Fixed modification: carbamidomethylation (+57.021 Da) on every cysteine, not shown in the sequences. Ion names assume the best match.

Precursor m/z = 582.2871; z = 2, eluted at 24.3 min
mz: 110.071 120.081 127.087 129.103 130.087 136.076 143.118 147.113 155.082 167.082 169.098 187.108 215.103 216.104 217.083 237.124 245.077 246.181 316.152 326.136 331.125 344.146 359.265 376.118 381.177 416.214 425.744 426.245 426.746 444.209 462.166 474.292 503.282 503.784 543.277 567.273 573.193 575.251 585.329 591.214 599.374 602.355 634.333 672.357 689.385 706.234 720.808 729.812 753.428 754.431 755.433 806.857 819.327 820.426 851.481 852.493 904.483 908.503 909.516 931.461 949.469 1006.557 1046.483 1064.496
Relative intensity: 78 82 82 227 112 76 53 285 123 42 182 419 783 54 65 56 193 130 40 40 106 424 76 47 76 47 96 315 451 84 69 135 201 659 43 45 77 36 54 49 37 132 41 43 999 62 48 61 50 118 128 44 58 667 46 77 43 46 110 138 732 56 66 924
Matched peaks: 147.113 is y1 +K | 246.181 is y2 +V | 359.265 is y3 +I | 474.292 is y4 +D | 602.355 is y5 +Q | 689.385 is y6 +S | 820.426 is y7 +M | 949.469 is y8 +E | 1064.496 is y9 +D | 215.103 is b2 +VD | 344.146 is b3 +E | 129.103 is y1-H2O | 130.087 is y1-NH3 | 585.329 is y5-NH3 | 672.357 is y6-NH3 | 931.461 is y8-H2O | 1046.483 is y9-H2O | 326.136 is b3-H2O | 187.108 is a2 | 316.152 is a3 | 217.083 is internal DE-CO | 245.077 is internal DE | 331.125 is internal SQD | 376.118 is internal DEM | 444.209 is internal SQDI | 462.166 is internal MSQD
Assignment: VDEMSQDIVK (0.99)
Modifications: none; Elemental formula: C48H82N12O19S; Precursor error: +4.9 ppm; Cleavages seen: 9 of 9; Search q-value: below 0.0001; Protein's organism: Homo sapiens; Neutral mass: 1162.560 Da; Residues whose order the peaks leave open: none

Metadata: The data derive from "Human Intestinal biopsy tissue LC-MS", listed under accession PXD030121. Sample: Homo sapiens. The sample: material: colon biopsy tissue; clinical group: severe ulcerative colitis; treatment: none (no infliximab history). Proteolysis: trypsin. Note that the data were acquired on Orbitrap Exploris 480 with HCD fragmentation.